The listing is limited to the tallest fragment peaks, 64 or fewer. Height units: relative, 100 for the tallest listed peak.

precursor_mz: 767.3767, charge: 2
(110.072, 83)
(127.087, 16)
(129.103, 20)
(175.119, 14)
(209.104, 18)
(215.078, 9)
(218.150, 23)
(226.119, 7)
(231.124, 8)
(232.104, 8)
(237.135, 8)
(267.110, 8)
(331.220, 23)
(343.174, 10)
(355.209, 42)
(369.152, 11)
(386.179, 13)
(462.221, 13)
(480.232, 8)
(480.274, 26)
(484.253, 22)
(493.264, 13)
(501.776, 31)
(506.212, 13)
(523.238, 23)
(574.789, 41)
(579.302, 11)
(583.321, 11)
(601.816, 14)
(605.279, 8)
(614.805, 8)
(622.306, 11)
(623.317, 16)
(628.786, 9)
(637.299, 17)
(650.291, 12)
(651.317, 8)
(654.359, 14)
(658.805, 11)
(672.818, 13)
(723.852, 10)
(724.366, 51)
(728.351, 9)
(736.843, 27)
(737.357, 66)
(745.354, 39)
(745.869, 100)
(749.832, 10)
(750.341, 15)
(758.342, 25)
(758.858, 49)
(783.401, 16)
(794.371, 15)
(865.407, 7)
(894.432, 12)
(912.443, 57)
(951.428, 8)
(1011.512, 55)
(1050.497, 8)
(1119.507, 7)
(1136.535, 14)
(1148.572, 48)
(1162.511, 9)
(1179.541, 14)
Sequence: no confident match
Measured neutral mass: 1532.739 Da

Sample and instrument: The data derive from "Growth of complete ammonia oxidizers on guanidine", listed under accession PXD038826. The analysed material came from Candidatus Nitrospira inopinata. Protein cleavage by trypsin. Instrument = Q Exactive HF; fragmentation = HCD.